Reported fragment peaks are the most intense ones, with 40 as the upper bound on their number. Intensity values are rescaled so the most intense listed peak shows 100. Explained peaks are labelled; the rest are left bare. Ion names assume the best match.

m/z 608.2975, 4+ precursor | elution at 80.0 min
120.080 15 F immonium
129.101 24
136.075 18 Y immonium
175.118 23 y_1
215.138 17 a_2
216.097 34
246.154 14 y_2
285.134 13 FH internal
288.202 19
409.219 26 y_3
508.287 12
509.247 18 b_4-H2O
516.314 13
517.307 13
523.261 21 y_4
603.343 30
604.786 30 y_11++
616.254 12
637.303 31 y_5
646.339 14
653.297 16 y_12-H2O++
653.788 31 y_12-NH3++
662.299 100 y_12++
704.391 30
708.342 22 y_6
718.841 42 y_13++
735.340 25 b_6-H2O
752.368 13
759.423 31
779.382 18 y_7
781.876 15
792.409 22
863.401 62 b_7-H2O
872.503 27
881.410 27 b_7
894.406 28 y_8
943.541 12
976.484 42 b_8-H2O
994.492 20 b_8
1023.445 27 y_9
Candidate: ELFHPEQLIN[+0.9840]GKEDAANNYAR
ID confidence: almost certain, 99%
Modified residues: deamidation on N10; Cleavages seen: 13 of 20; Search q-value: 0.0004; Stretches of unproven order: E1-Q7, G11-K12

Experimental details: Yeast (Saccharomyces cerevisiae) strains expressing HA-tagged Tom40 or a Tom40-18 variant were compared with a pdr5-deletion strain carrying the empty p426-ADH vector, four replicates each. The design likely probes proteins associated with the mitochondrial outer membrane translocase Tom40. Recorded for this sample: organism: Saccharomyces cerevisiae. The protein sample was treated with trypsin for digestion. Fragmentation method: HCD.